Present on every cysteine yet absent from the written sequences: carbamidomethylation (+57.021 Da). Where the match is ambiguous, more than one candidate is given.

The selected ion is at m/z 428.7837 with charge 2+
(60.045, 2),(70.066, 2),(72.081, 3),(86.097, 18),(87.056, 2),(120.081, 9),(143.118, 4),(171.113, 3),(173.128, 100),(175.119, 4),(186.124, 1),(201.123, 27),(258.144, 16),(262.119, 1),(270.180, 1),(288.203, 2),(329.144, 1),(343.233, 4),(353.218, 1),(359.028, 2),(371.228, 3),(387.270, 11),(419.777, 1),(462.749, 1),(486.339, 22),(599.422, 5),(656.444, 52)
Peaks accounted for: y1 = 175.12, y2 = 288.20, y3 = 387.27, y4 = 486.34, y5 = 599.42, y6 = 656.44, b2 = 201.12, b3 = 258.14, b4 = 371.23, b4-H2O = 353.22, a1 = 60.05, a2 = 173.13, a4 = 343.23, precursor-H2O^2 = 419.78, int(LG-CO) = 143.12, int(LG) = 171.11, int(GLV) = 270.18, V immonium = 72.08, L/I immonium = 86.10
Likeliest peptide: SLGLVVLR
Assignment confidence: 99%
Modified residues: none
Calculated monoisotopic mass: 855.5542 Da
Precursor mass error: -1.6 ppm
Matched intensity: 93%
Bond coverage: 6 of 7
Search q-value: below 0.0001
From protein: U6 snRNA-associated Sm-like protein LSm7 (CNAG_05241, J9VM47)

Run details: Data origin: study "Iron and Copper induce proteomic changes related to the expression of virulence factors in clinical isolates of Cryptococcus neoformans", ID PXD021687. Sample origin: Cryptococcus neoformans VNI. Recorded for this sample: strain: clinical isolate 2807 (VNI); material: cytoplasmic protein extract of yeast cells; medium: minimal medium. Digestion of the proteins employed trypsin. Acquired on Q Exactive HF.